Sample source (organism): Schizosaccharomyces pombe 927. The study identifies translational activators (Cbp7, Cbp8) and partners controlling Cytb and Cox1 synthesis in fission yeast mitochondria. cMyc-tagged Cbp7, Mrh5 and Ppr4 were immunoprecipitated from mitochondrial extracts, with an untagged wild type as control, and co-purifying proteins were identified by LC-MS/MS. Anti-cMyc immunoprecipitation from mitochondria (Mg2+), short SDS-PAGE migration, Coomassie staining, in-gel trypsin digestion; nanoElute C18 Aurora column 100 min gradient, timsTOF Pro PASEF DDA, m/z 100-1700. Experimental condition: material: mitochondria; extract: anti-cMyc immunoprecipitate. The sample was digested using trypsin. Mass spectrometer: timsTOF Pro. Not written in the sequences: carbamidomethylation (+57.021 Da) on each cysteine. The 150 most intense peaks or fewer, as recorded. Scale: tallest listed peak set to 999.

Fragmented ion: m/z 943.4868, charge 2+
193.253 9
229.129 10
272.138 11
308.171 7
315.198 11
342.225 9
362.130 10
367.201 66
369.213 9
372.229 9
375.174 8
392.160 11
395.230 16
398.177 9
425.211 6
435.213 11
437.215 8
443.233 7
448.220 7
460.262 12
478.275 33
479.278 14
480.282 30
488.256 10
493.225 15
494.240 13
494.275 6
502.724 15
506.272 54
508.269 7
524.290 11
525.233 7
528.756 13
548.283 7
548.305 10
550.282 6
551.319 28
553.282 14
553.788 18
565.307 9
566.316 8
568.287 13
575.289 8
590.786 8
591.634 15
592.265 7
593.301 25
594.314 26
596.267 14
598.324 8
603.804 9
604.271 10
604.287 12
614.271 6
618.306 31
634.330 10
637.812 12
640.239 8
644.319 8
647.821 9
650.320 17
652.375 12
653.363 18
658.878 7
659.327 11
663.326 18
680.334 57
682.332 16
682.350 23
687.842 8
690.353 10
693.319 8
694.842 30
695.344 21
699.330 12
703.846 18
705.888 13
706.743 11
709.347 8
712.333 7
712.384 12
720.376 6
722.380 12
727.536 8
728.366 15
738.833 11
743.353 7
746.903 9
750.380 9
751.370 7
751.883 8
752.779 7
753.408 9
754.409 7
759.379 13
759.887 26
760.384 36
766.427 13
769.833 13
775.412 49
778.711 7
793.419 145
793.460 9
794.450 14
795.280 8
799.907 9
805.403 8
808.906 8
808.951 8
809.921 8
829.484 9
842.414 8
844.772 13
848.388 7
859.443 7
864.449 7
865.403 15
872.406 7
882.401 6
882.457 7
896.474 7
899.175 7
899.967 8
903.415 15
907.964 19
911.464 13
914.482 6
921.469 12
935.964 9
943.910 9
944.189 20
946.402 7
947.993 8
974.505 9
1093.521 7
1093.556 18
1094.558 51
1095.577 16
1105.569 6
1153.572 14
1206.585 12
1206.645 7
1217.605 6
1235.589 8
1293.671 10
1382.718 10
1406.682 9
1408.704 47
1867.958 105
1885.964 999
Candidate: APTVHSSLPNETTAIYGK
Chance of being right: 99%
Formula: C83H132N22O28
Precursor error: +0.5 ppm
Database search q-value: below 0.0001
Protein: Nascent polypeptide-associated complex subunit beta (btf3, Q92371)
Position in protein: 73-90
Organism: Schizosaccharomyces pombe
Neutral mass: 1884.959 Da
Order not shown by the fragments: P9-N10, Y16-K18
Labelled peaks: y3 (367.201); b4 (369.213); internal TVHS (425.211); a5 (478.275); a5 isotope (479.278); y4 (480.282); b5-H2O (488.256); b10-NH3 2+ (494.240); b5 (506.272); y5 (551.319); a6 (565.307); b6-H2O (575.289); b6 (593.301); y6 (652.375); b13-H2O 2+ (659.327); b7 (680.334); y13-NH3 2+ (682.332); b14-H2O 2+ (694.842); b14-H2O 2+ isotope (695.344); b14 2+ (703.846); y14-H2O 2+ (750.380); b15-NH3 2+ (751.883); y7 (753.408); y7 isotope (754.409); y14 2+ (759.379); b15 2+ (760.384); b8-H2O (775.412); b8 (793.419); y15-H2O 2+ (799.907); y15 2+ (808.906); y16 2+ (859.443); y8-H2O (864.449); y8 (882.457); y17 2+ (907.964); y10 (1093.556); y11 (1206.645); y12 (1293.671); b14 (1406.682); parent (1885.964)